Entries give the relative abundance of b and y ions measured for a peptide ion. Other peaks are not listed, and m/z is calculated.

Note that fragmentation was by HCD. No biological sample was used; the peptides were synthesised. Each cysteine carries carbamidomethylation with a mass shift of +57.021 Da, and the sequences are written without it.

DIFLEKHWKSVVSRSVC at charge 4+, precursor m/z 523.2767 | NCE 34
179.048 <100>[y1] 229.118 <24>[b2] 278.117 <1>[y2] 354.179 <2>[y6^2] 365.149 <2>[y3] 376.187 <5>[b3]
448.900 <1>[y11^3] 489.271 <1>[b4] 511.277 <7>[y9^2] 521.250 <3>[y4] 534.612 <2>[y13^3] 572.307 <14>[y14^3]
575.986 <1>[b14^3] 599.324 <3>[b9^2] 604.997 <4>[b15^3] 608.282 <34>[y5] 621.330 <55>[y15^3] 638.019 <4>[b16^3]
672.846 <11>[y11^2] 692.375 <3>[b11^2] 707.350 <21>[y6] 736.893 <7>[y12^2] 801.414 <16>[y13^2] 806.419 <7>[y7]
857.956 <6>[y14^2] 893.451 <19>[y8] 1021.546 <3>[y9] 1207.625 <2>[y10]

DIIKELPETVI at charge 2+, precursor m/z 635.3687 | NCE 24
132.102 <18>[y1] 229.118 <34>[b2] 231.170 <50>[y2] 332.218 <7>[y3] 342.202 <12>[b3] 405.242 <4>[b7^2]
469.763 <10>[b8^2] 470.297 <3>[b4] 520.287 <65>[b9^2] 558.313 <74>[y5] 569.821 <9>[b10^2] 599.340 <12>[b5]
671.397 <3>[y6] 712.424 <96>[b6] 809.477 <4>[b7] 928.535 <7>[y8] 938.519 <38>[b8] 1039.567 <100>[b9]
1041.619 <12>[y9] 1138.635 <21>[b10]

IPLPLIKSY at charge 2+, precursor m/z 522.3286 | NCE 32
182.081 <7>[y1] 211.144 <91>[b2] 269.113 <9>[y2] 324.228 <33>[b3] 360.718 <49>[y6^2] 397.208 <23>[y3]
417.260 <5>[y7^2] 421.281 <7>[b4] 465.787 <14>[y8^2] 510.292 <12>[y4] 534.365 <8>[b5] 623.376 <5>[y5]
647.449 <3>[b6] 720.429 <100>[y6] 775.544 <2>[b7] 833.513 <13>[y7] 930.566 <9>[y8]

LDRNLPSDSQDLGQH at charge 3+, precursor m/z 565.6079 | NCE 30
156.077 <40>[y1] 229.118 <5>[b2] 284.135 <3>[y2] 306.677 <5>[b5^2] 341.157 <34>[y3] 349.167 <3>[y6^2]
355.203 <11>[b6^2] 385.219 <5>[b3] 392.683 <3>[y7^2] 398.719 <4>[b7^2] 454.241 <30>[y4] 456.233 <12>[b8^2]
499.262 <26>[b4] 499.749 <8>[b9^2] 542.239 <18>[y10^2] 569.268 <48>[y5] 612.346 <100>[b5] 621.291 <3>[b11^2]
697.326 <8>[y6] 733.853 <2>[y13^2] 784.358 <13>[y7] 796.431 <12>[b7] 899.385 <8>[y8] 911.458 <25>[b8]
986.417 <11>[y9] 998.490 <6>[b9] 1083.470 <3>[y10] 1241.576 <2>[b11]